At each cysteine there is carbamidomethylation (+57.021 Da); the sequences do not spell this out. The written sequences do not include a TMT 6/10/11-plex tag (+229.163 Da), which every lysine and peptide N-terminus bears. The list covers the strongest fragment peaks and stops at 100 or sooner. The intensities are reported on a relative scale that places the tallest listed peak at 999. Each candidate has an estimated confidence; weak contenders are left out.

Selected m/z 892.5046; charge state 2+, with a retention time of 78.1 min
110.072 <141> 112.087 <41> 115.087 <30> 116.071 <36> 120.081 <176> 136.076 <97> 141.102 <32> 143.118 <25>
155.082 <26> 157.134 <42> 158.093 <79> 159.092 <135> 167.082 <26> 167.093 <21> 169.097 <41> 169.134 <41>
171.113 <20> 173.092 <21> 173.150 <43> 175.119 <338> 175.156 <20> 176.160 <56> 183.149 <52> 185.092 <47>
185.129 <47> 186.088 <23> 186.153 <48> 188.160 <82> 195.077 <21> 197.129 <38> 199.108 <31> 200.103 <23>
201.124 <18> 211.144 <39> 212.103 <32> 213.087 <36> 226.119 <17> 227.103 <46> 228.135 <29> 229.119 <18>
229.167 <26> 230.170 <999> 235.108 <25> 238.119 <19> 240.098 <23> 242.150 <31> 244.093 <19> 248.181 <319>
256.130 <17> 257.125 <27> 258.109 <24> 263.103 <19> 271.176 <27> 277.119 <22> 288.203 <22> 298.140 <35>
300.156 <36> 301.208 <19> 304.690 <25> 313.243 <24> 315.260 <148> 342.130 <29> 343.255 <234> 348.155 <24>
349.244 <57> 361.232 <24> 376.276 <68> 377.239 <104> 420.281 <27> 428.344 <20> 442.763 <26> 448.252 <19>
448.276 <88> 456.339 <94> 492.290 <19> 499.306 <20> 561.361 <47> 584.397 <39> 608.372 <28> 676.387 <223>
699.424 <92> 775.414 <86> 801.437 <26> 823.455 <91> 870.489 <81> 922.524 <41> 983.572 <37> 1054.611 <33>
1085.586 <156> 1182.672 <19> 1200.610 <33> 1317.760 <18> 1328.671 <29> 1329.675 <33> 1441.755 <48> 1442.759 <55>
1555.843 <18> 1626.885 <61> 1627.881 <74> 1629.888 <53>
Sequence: LLQDGNLAQQWLR
P(correct): 0.99
Alternatives: none in contention
Formula: C77[13C]4H131N22[15N]O22; Precursor error: +0.2 ppm; Explained intensity: 45%; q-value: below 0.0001; Order not fixed by the main ion series: G5-N6, Q10-W11
Ion assignments: y1 (175.119), y2 (288.203), y6 (801.437), y9 (1085.586), y10 (1200.610), y11 (1328.671), y12 (1441.755), b1 (343.255), b2 (456.339), b3 (584.397), b4 (699.424), b6 (870.489), b7 (983.572), b8 (1054.611), b9 (1182.672), y1-NH3 (158.093), y2-NH3 (271.176), a1 (315.260), a2 (428.344), immonium R-NH3 (112.087), immonium W (159.092), cleaved tag (230.170), y11 13C (1329.675), y12 13C (1442.759)

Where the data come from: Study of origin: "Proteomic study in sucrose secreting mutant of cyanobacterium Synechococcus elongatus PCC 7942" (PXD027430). Species of origin: Synechococcus elongatus PCC 7942 = FACHB-805. Experimental condition: strain: PCC 7942. Peptides were generated by digestion with trypsin. Tandem mass spectra were obtained on Q Exactive HF.